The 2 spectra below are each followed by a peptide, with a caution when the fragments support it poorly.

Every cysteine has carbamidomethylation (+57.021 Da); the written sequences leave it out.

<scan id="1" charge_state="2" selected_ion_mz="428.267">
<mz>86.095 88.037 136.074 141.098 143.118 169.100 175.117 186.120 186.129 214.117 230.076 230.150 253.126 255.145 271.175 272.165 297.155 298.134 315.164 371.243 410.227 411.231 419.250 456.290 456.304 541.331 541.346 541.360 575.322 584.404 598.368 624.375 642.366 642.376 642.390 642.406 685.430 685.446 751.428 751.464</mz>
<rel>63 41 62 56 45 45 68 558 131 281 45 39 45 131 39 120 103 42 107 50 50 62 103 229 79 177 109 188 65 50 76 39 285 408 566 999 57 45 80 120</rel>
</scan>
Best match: unidentified

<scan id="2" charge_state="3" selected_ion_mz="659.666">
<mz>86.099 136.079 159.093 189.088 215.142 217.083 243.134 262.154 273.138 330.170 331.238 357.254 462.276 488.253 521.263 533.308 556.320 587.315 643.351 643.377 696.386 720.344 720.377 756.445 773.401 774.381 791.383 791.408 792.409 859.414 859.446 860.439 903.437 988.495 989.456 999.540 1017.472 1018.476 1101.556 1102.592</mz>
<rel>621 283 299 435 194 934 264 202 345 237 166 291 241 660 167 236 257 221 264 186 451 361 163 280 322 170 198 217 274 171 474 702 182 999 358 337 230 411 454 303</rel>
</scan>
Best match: LTQSKSVHSFAADSEELK
Est. probability: 0.60
Alternative assignments: RSALQSINEWAAQTTDGK with an M+1 precursor, probability 0.05
The evidence is split between these peptides.
Peaks accounted for (best match): 720.344 is y6+, 791.383 is y7+, 774.381 is y14++, 215.142 is b2+, 859.414 is b16++, 587.315 is y5-H2O+, 86.099 is imm L/I

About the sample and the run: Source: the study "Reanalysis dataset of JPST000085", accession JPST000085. Taxon: Homo sapiens. Deep single-shot proteome profiling of a human induced pluripotent stem cell line using a two-meter monolithic silica C18 capillary column without prefractionation. There are no experimental groups; runs appear to be repeated analyses of three samples. Proteins were digested with trypsin. Instrument: TripleTOF 5600.